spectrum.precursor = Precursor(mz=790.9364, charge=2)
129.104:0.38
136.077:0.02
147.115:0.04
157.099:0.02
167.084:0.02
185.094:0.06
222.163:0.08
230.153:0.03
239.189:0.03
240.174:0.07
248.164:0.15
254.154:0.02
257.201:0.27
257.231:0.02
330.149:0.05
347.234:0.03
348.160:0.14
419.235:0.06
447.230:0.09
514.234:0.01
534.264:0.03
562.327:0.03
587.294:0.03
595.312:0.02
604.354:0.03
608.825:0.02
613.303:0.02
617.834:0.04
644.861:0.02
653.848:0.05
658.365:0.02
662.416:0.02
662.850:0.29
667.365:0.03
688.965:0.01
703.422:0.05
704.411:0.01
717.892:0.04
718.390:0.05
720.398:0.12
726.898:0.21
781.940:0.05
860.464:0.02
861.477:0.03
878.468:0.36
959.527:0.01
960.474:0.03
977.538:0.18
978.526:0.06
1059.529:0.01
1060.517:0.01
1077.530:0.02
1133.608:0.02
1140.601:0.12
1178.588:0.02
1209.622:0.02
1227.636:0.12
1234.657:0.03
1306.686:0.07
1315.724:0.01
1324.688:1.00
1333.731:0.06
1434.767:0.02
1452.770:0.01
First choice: KKPSYVSAGTNTVTK
Certainty: near certain
Lower-ranked matches: nothing close
Modified residues: none
Bond coverage: 12 of 14
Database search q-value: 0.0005
Species: Drosophila melanogaster
Measured neutral mass: 1579.858 Da
Labelled peaks: 1324.69 is y13+ | 129.10 is y1-H2O+ | 878.47 is y9+ | 662.85 is y13++ | 257.20 is b2+ | 726.90 is y14++ | 977.54 is y10+ | 248.16 is y2+ | 348.16 is internal-PSY | 720.40 is y7+ | 1227.64 is y12+ | 1140.60 is y11+ | 447.23 is internal-PSYV | 240.17 is b2-NH3+ | 1306.69 is y13-H2O+ | 1333.73 is b13+ | 185.09 is internal-PS | 718.39 is y14-NH3++ | 330.15 is internal-PSY-H2O | 781.94 is precursor-H2O++ | 703.42 is b6+ | 653.85 is y13-H2O++ | 147.12 is y1+ | 617.83 is b12++ | 717.89 is b14++ | 667.37 is b13++ | 604.35 is b5+ | 1234.66 is b12+ | 230.15 is y2-H2O+ | 562.33 is y5+ | 534.26 is internal-PSYVS | 347.23 is y3+ | 239.19 is b2-H2O+ | 136.08 is Imm-Y | 608.83 is b12-H2O++ | 157.10 is internal-PS-CO | 658.37 is b13-H2O++ | 1434.77 is b14+ | 1133.61 is b11+ | 167.08 is internal-PS-H2O | 860.46 is y9-H2O+ | 1209.62 is y12-H2O+ | 1315.72 is b13-H2O+ | 959.53 is y10-H2O+

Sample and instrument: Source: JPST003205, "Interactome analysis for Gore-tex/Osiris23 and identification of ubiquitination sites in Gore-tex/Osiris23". This sample is of Drosophila melanogaster origin. S2 cells transfected with HA- or Flag-tagged Gox; RIPA lysis; immunoprecipitation with antibody magnetic beads; digestion; nanoLC C18 with LTQ-Orbitrap Velos Pro (CID, experiment 1) or Orbitrap Eclipse with Aurora column (HCD, experiments 2-3), data-dependent. Conditions of this sample: strain: Schneider 2 (S2) cells; material: cultured cells; medium: Sf-900II serum-free medium. Proteins were proteolysed with trypsin.